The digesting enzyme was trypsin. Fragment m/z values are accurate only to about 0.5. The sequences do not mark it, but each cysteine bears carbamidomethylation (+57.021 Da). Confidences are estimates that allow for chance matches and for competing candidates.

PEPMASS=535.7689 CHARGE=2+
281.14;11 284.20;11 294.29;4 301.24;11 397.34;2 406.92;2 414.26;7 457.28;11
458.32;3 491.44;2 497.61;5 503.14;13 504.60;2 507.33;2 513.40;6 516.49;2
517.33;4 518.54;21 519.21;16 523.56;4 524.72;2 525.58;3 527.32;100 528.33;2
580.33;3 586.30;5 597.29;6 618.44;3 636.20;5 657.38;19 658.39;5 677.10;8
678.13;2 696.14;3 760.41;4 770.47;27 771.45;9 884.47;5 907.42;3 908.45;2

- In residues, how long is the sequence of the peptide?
  Length: 8 residues.

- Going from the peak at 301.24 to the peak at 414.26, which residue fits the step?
  gap=113.02; residue=leucine or isoleucine (L/I); residue mass=113.08

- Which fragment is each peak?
  294.29 = y2+ +FK | 457.28 = y3+ +Y | 657.38 = y5+ +AE | 770.47 = y6+ +L | 884.47 = y7+ +N | 301.24 = b2+ +WN | 414.26 = b3+ +L | 284.20 = b2-NH3+ | 397.34 = b3-NH3+ | 597.29 = b5-NH3+ | 760.41 = b6-NH3+ | 907.42 = b7-NH3+ | 458.32 = y3+ iso1 | 658.39 = y5+ iso1 | 771.45 = y6+ iso1 | 908.45 = b7-NH3+ iso1

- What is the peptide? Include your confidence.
  WNLAEYFK
ID confidence: 99%

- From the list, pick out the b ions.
  b2 and b3.

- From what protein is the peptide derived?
  VWFA domain-containing protein (A0A8W8IFL5), residues 791 to 798; the same sequence is also encoded elsewhere (other genes: 1).

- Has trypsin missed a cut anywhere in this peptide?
  No.